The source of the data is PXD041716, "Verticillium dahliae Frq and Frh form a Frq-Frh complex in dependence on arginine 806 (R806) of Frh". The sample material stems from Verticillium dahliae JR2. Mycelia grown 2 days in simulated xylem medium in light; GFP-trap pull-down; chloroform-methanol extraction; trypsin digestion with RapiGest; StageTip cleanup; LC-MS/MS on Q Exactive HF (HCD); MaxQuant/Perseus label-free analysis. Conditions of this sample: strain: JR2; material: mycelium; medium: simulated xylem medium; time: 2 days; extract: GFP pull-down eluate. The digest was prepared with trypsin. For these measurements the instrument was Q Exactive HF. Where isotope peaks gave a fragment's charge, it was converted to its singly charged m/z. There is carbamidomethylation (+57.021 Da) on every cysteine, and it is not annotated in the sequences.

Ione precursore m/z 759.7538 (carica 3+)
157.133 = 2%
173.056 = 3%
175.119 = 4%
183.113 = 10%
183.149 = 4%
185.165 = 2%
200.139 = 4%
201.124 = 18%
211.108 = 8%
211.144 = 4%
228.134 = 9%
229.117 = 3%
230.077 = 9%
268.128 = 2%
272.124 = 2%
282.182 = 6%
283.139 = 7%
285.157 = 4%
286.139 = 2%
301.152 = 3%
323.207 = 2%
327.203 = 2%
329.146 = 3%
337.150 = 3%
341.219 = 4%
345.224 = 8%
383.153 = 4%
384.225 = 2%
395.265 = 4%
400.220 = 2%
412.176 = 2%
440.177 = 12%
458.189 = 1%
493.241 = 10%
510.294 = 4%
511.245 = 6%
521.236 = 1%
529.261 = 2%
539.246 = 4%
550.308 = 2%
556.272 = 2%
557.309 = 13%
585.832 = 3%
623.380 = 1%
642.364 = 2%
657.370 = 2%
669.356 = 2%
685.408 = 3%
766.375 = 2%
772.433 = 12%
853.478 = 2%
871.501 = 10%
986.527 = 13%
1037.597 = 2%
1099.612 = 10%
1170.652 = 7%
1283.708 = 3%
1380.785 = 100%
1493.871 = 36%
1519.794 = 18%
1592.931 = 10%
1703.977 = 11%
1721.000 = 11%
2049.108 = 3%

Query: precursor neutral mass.
2276.240 Da, i.e. (m/z − 1.00728) × 3.

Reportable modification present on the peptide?
No, none to report.

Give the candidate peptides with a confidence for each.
{"EVGDGVQVLPLALDVSKPDAVR": "99%"}

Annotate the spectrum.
[(173.06, "internal-GD"), (175.12, "y(1)"), (183.15, "internal-LP-28"), (200.14, "internal-VQ-28"), (201.12, "a(2)"), (211.11, "b(2)-18"), (211.14, "internal-LP"), (228.13, "internal-VQ"), (229.12, "b(2)"), (230.08, "internal-GDG"), (268.13, "b(3)-18"), (272.12, "internal-VGD"), (282.18, "internal-PLA"), (285.16, "internal-GVQ"), (286.14, "b(3)"), (327.20, "internal-VQV"), (329.15, "internal-VGDG"), (341.22, "internal-QVL"), (345.22, "y(3)"), (383.15, "b(4)-18"), (384.23, "internal-GVQV"), (395.27, "internal-LPLA"), (440.18, "b(5)-18"), (458.19, "b(5)"), (510.29, "internal-PLALD"), (539.25, "b(6)-18"), (550.31, "y(10)^2+"), (557.31, "y(5)"), (585.83, "y(11)^2+"), (642.36, "y(12)^2+"), (685.41, "y(6)"), (766.38, "b(8)-18"), (772.43, "y(7)"), (853.48, "y(8)-18"), (871.50, "y(8)"), (986.53, "y(9)"), (1099.61, "y(10)"), (1170.65, "y(11)"), (1380.79, "y(13)"), (1493.87, "y(14)"), (1592.93, "y(15)"), (1703.98, "y(16)-17"), (1721.00, "y(16)"), (2049.11, "y(20)")]

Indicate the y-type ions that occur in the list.
y1, y3, y5, y6, y7, y8, y9, y10, y11, y12, y13, y14, y15, y16 and y20.

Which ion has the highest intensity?
It is y(13) at m/z 1380.785: the last 13 residues (PLALDVSKPDAVR), charge 1+.

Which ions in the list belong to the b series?
b2, b3 and b5.

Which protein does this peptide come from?
NADP-dependent L-serine/L-allo-threonine dehydrogenase ydfG (BJF96_g2466, A0A2J8F028), residues 62 to 83.